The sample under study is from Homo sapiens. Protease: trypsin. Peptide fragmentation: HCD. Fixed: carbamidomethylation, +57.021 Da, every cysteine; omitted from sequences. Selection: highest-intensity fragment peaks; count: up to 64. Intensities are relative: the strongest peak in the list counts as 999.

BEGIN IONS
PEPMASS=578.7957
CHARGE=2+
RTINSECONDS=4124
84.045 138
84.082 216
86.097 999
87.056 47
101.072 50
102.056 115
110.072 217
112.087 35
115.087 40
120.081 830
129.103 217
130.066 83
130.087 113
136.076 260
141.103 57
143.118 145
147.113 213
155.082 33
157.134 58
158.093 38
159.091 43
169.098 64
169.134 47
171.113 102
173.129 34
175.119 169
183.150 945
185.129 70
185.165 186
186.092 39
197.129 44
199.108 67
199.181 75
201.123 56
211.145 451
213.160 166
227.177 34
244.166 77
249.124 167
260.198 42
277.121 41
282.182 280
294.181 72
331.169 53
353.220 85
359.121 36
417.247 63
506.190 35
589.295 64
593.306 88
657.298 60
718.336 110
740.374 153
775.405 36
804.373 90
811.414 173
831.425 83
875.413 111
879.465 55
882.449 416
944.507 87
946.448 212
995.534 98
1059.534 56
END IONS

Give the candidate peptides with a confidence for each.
{"PLAAFTM(ox)FSR": 0.99}

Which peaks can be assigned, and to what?
86.097 imm(L/I) | 112.087 imm(R-NH3) | 120.081 imm(F) | 157.134 int LA-CO | 158.093 y(1)-NH3 | 175.119 y(1) | 183.150 a(2) | 185.129 int LA | 211.145 b(2) | 249.124 int FT | 282.182 b(3) | 353.220 b(4) | 593.306 y(5)-CH4SO | 657.298 y(5) | 740.374 y(6)-CH4SO | 804.373 y(6) | 811.414 y(7)-CH4SO | 875.413 y(7) | 882.449 y(8)-CH4SO | 946.448 y(8) | 995.534 y(9)-CH4SO | 1059.534 y(9)

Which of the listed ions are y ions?
y1, y5, y6, y7, y8 and y9.

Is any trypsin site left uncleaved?
It has none.

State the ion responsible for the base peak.
m/z 86.097 is assigned as imm(L/I), that is, the immonium ion of leucine or isoleucine.

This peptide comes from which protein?
Lysosomal protective protein (CTSA, P10619), residues 464 to 473.